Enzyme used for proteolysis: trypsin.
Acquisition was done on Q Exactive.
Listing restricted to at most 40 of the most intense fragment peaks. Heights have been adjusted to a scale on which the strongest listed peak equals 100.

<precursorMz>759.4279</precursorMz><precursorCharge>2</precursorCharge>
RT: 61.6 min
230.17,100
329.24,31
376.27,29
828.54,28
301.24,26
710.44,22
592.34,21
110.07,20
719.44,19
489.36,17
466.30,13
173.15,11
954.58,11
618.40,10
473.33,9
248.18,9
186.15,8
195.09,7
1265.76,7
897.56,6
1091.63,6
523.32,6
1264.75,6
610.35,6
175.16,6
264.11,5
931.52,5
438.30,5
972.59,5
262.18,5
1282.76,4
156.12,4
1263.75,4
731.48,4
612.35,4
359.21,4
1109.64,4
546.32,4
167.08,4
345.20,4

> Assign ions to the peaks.
376.27 y1, 489.36 y2, 618.40 y3, 731.48 y4, 828.54 y5, 329.24 b1, 466.30 b2, 523.32 b3, 897.56 y6-98, 954.58 y7-98, 1091.63 y8-98, 546.32 y8-98^2+, 592.34 b4-98, 345.20 b5-98^2+, 931.52 b7-98, 301.24 a1, 438.30 a2, 710.44 precursor-98^2+, 195.09 internal HG, 110.07 H immonium, 230.17 whole tag

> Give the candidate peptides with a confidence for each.
  [TMT6plex]-VHGS[Phospho]PLELK[TMT6plex], 99%